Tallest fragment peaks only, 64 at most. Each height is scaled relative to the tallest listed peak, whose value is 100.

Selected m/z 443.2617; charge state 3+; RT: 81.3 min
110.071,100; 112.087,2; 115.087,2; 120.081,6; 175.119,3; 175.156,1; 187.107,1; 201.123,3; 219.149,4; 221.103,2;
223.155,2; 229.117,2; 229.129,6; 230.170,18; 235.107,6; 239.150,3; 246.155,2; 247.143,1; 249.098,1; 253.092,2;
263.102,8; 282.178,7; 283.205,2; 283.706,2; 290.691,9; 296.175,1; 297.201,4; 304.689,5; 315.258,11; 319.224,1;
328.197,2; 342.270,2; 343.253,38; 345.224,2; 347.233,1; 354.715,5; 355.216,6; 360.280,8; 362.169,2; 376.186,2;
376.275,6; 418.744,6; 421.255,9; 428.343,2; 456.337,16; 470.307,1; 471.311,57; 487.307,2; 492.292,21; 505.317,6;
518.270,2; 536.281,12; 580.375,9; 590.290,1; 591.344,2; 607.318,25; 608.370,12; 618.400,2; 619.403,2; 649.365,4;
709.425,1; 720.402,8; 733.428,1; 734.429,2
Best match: (tmt)-LQHIDFVRA
Est. probability: 0.99
Other possibilities: none close
Modifications: a TMT 6/10/11-plex tag on the N-terminus
Molecular formula: C58[13C]4H99N16[15N]O15
Mass error: +1.6 ppm
Share of listed intensity explained: 74%
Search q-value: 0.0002
Observed mass: 1326.763 Da
Order not shown by the fragments: R8-A9
Peak assignments: 246.155 is y2, 345.224 is y3, 492.292 is y4, 607.318 is y5, 720.402 is y6, 343.253 is b1, 471.311 is b2, 608.370 is b3, 304.689 is b3(2+), 418.744 is b5(2+), 229.129 is y2-NH3, 328.197 is y3-NH3, 590.290 is y5-NH3, 591.344 is b3-NH3, 296.175 is b3-NH3(2+), 315.258 is a1, 580.375 is a3, 201.123 is internal-ID-CO, 219.149 is internal-FV-CO, 229.117 is internal-ID, 235.107 is internal-DF-CO, 247.143 is internal-FV, 263.102 is internal-DF, 362.169 is internal-DFV, 376.186 is internal-IDF, 518.270 is internal-DFVR, 110.071 is imm(H), 112.087 is imm(R-NH3), 120.081 is imm(F), 230.170 is whole tag

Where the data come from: Proteins were subjected to digestion with trypsin.